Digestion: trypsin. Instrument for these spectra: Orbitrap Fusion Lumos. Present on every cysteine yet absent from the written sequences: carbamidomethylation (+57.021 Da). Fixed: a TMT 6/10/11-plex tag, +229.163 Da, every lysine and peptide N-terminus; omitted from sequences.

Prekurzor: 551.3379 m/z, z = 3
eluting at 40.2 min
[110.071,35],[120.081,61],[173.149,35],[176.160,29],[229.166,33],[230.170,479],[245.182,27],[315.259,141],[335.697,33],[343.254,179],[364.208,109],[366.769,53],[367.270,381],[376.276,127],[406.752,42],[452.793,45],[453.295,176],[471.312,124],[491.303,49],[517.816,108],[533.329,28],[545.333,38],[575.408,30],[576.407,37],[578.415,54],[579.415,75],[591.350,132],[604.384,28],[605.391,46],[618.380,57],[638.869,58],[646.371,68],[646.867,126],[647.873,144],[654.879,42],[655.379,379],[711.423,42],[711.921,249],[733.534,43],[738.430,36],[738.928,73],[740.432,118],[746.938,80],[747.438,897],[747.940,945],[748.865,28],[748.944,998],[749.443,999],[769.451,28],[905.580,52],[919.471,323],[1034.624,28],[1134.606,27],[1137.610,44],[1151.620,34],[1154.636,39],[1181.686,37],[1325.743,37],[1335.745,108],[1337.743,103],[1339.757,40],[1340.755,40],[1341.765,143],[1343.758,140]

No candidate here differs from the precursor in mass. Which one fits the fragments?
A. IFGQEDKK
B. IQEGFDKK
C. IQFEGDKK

Result: C, IQFEGDKK. Matched ions (b and y): 7 for A, 10 for B and 15 for C.

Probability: 0.99
Identified fragments:
F immonium 120.081
cleaved tag 230.170
a1 315.259
b1 343.254
y2++ 367.270
y1 376.276
y4++ 453.295
b2 471.312
y5++ 517.816
parent-H2O+++ 545.333
y6++ 591.350
b3 618.380
b7++ 638.869
y7-H2O++ 646.371
y7-NH3++ 646.867
y7++ 655.379
y2 733.534
y4 905.580
b6 919.471
y5 1034.624
y6 1181.686